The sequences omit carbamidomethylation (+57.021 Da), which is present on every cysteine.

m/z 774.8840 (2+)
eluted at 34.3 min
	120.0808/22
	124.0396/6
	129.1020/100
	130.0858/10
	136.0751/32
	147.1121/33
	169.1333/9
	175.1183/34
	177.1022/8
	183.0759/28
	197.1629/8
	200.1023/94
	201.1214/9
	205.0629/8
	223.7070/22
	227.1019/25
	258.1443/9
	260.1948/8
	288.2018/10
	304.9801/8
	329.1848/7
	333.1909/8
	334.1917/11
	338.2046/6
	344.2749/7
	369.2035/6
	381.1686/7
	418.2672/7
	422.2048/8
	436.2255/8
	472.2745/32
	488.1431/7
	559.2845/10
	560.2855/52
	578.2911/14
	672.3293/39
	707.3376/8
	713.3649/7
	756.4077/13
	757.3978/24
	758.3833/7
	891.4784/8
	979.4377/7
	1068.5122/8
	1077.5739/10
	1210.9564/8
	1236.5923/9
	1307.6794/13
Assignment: AQLSNSLQEGVM[Oxidation]QK - high, 90%
Modifications: oxidation on M12
Calculated monoisotopic mass: 1547.7614 Da
Precursor mass error: -5.1 ppm
Bond coverage: 6 of 13
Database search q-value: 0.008
Taxon: Mus musculus
Observed mass: 1547.753 Da
Residues whose order the peaks leave open: A1-Q2, S4-Q8, G10-V11, M12-Q13
Assignments: [(129.1020, "y1-H2O"), (130.0858, "y1-NH3"), (147.1121, "y1"), (183.0759, "b2-NH3"), (200.1023, "b2"), (258.1443, "y2-NH3"), (422.2048, "y3"), (578.2911, "y5"), (707.3376, "y6"), (1236.5923, "y11")]

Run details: The origin of the sample is Mus musculus. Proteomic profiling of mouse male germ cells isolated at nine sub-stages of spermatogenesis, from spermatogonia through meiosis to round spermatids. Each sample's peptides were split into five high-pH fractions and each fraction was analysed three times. Sample details: material: male germ cells; fraction: fraction 2. The protease here was trypsin. Note that the data were acquired on Q Exactive HF with HCD fragmentation.